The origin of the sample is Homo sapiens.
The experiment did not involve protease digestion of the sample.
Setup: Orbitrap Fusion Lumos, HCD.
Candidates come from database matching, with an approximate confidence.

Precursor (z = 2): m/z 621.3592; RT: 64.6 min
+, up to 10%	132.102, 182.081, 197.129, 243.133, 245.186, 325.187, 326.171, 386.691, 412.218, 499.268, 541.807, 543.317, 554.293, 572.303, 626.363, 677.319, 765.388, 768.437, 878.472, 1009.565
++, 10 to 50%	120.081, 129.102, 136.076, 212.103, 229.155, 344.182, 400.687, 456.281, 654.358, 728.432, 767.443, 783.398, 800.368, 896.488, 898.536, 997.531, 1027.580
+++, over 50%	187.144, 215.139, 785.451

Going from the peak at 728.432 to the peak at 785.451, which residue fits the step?
They sit 57.019 apart, and that matches glycine (G) (residue mass 57.021).

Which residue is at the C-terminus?
L/I, that is, leucine or isoleucine.

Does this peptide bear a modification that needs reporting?
Nope.

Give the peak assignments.
132.102: y1
187.144: a2
197.129: b2-18
212.103: internal PN
215.139: b2
243.133: internal LE
245.186: y2
325.187: internal PNI
326.171: b3-18
344.182: b3
412.218: internal SPNI
456.281: y4
499.268: b10(2+)
543.317: y5
728.432: y7
767.443: y8-18
785.451: y8
898.536: y9
997.531: b10
1009.565: y10-18
1027.580: y10

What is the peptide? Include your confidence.
TLELGGKSPNII
ID confidence: 99%

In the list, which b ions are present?
b2, b3 and b10.

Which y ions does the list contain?
y1, y2, y4, y5, y7, y8, y9 and y10.